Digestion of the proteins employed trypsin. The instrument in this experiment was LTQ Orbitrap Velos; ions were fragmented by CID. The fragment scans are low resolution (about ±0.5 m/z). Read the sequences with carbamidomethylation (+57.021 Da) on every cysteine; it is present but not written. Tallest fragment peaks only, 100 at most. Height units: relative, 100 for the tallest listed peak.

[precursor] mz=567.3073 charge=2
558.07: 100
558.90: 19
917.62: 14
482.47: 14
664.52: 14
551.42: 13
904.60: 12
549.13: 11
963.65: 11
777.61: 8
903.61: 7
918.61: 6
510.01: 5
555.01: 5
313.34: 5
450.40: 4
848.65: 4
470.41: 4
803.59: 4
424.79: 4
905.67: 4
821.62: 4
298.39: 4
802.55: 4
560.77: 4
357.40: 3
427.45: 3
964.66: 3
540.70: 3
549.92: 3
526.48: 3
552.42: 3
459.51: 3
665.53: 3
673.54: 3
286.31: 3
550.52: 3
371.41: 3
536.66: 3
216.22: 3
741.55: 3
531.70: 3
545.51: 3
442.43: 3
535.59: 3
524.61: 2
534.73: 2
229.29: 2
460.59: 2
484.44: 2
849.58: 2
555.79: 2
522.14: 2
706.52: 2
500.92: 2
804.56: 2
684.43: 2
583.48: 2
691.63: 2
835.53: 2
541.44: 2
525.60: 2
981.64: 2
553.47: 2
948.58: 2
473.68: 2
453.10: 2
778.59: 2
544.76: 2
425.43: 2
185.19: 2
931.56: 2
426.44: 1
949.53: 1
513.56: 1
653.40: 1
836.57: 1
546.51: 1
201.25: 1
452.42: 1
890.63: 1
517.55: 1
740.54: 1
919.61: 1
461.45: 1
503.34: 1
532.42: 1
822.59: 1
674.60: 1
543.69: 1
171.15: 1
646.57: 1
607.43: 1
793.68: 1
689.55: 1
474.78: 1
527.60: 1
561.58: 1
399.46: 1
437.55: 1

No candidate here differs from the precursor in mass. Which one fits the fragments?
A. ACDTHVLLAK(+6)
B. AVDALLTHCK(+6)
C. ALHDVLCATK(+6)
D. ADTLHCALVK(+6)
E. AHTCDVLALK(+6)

(B)
The b and y ion matches total 6 for A, 18 for B, 7 for C, 3 for D and 8 for E.

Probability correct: 99%
Annotation:
286.31 b3
313.34 y2
357.40 b4
442.43 a5
450.40 y3
470.41 b5
482.47 y8(2+)
551.42 y4
552.42 y4 isotope
558.07 parent-18(2+)
664.52 y5
665.53 y5 isotope
777.61 y6
778.59 y6 isotope
803.59 b8-18
804.56 b8-18 isotope
821.62 b8
822.59 b8 isotope
848.65 y7
849.58 y7 isotope
963.65 y8
964.66 y8 isotope